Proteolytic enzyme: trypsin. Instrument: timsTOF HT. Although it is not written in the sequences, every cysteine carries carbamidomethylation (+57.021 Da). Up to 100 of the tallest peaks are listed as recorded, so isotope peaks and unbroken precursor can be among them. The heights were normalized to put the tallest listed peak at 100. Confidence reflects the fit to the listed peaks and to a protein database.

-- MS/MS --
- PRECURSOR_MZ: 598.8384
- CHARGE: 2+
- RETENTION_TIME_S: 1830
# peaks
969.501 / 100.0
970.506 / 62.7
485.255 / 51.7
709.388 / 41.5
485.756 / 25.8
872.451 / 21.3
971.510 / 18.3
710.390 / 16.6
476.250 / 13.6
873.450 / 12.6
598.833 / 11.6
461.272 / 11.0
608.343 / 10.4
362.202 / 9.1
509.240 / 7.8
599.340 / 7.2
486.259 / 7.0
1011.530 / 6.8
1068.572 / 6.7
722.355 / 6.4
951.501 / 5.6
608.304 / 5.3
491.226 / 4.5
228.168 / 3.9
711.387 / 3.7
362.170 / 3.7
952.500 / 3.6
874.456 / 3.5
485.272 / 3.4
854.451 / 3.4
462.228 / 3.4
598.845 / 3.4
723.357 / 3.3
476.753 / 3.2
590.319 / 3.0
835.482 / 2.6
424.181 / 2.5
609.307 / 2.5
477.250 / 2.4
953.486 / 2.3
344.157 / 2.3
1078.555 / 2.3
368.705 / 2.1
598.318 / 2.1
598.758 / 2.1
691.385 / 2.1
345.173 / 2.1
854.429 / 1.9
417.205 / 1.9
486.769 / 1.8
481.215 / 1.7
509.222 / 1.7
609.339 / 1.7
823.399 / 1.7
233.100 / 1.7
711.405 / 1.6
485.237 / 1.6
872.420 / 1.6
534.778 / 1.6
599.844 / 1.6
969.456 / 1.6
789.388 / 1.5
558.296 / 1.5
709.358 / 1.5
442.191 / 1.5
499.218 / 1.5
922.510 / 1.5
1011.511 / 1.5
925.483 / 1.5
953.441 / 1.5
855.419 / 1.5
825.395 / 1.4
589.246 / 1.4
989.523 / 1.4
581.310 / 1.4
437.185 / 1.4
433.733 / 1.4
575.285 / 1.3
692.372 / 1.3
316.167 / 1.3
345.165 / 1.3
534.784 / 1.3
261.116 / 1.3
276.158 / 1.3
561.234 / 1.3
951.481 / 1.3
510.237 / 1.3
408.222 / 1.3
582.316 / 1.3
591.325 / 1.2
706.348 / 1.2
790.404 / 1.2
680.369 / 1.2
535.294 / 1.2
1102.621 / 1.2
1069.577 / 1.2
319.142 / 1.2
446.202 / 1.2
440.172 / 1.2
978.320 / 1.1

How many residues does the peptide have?
Length: 10 residues.

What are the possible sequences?
KVPYTFVNTK
Est. probability: 0.99
Competing matches: none in contention

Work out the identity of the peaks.
362.202 y3; 461.272 y4; 608.343 y5; 709.388 y6; 872.451 y7; 969.501 y8; 485.255 y8²⁺; 1068.572 y9; 534.784 y9²⁺; 228.168 b2; 368.705 b6²⁺; 835.482 b7; 345.173 y3-NH3; 691.385 y6-H2O; 692.372 y6-NH3; 854.451 y7-H2O; 855.419 y7-NH3; 951.501 y8-H2O; 476.250 y8-H2O²⁺; 590.319 precursor-NH3²⁺; 598.833 precursor²⁺; 362.170 internal-PYT; 509.240 internal-PYTF; 608.304 internal-PYTFV; 722.355 internal-PYTFVN; 476.753 y8-H2O²⁺ iso1; 477.250 y8-H2O²⁺ iso2; 485.756 y8²⁺ iso1; 486.259 y8²⁺ iso2; 599.340 precursor²⁺ iso1; 599.844 precursor²⁺ iso2; 609.307 internal-PYTFV iso1; 710.390 y6 iso1; 711.387 y6 iso2; 723.357 internal-PYTFVN iso1; 873.450 y7 iso1; 874.456 y7 iso2; 952.500 y8-H2O iso1; 970.506 y8 iso1; 971.510 y8 iso2; 1069.577 y9 iso1